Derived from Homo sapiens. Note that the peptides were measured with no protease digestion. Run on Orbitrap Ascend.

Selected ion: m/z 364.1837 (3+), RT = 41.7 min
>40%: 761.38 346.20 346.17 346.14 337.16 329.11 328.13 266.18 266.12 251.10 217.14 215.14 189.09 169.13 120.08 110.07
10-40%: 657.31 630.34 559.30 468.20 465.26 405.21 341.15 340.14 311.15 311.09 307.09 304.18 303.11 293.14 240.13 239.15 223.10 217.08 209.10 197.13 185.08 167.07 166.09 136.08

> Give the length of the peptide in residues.
The peptide is 9 residues long.

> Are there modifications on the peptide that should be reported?
No.

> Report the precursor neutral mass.
Taking the proton mass 1.00728 off the m/z and then multiplying by 3 gives 1089.529 Da.

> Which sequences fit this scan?
SEIMAHQKF
How sure: almost certain
Also possible: none close

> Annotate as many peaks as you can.
- y1, 166.09
- y4, 559.30
- y5, 630.34
- y6, 761.38
- b2, 217.08
- y3-NH3, 405.21
- a2, 189.09
- internal AHQ, 337.16
- internal MAH, 340.14
- internal AHQK, 465.26
- internal MAHQ, 468.20
- imm. H, 110.07
- imm. F, 120.08

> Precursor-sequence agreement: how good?
Error +1.4 ppm vs. calculated m/z 364.1832.

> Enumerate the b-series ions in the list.
b2.

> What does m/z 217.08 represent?
The peak at m/z 217.08 belongs to b2, i.e. the first 2 residues (SE), charge 1+.

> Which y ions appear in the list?
y1, y4, y5 and y6.